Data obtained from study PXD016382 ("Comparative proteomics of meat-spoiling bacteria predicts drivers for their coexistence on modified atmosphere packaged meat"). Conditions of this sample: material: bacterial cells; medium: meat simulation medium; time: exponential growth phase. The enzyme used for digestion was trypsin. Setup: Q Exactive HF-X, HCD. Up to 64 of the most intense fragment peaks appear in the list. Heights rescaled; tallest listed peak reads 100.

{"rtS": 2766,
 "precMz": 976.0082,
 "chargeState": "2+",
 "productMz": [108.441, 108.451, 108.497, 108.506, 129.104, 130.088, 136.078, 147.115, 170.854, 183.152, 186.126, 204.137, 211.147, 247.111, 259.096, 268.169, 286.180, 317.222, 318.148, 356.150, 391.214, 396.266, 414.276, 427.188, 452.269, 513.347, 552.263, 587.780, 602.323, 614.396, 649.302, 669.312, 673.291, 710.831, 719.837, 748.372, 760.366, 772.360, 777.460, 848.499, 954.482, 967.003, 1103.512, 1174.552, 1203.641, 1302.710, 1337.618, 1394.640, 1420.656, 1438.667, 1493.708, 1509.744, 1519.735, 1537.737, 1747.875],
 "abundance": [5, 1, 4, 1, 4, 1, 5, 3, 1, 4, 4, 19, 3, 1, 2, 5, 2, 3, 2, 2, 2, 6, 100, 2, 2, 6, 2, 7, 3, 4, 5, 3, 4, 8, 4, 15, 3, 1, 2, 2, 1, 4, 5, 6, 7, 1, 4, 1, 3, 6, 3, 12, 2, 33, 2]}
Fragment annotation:
ion	m/z
y1 +K	147.115
y2 +G	204.137
y3 +L	317.222
y4 +P	414.276
y5 +V	513.347
y6 +T	614.396
y7 +Y	777.460
y8 +A	848.499
y11 +PEE	1203.641
y11++	602.323
y12 +V	1302.710
b3 +SFR	391.214
b5 +EE	649.302
b6 +V	748.372
b9 +PEE	1103.512
b9++	552.263
b10 +A	1174.552
b10++	587.780
b11 +Y	1337.618
b11++	669.312
b12 +T	1438.667
b12++	719.837
b13 +V	1537.737
b15 +PL	1747.875
y1-H2O	129.104
y1-NH3	130.088
y2-H2O	186.126
y4-H2O	396.266
b12-H2O	1420.656
b12-H2O++	710.831
b13-H2O	1519.735
b13-H2O++	760.366
a13	1509.744
parent-H2O++	967.003
PL-CO internal	183.152
PL internal	211.147
EE internal	259.096
PLG internal	268.169
PEE internal	356.150
PEEA internal	427.188
Imm-Y	136.078
Sequence: SFREEVPEEAYTVPLGK
Posterior probability: 0.99
Also possible: nothing close
Mods: none
Theoretical neutral mass: 1949.9735 Da
Error: +14.5 ppm
Intensity explained: 91%
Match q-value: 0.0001
Source protein: Alpha-ketoacid dehydrogenase subunit beta (RAK27_16745, A0AAW9KDU2)
Taxon: Carnobacterium maltaromaticum
Measured neutral mass: 1950.002 Da
Residues whose order the peaks leave open: S1-R3, P7-E9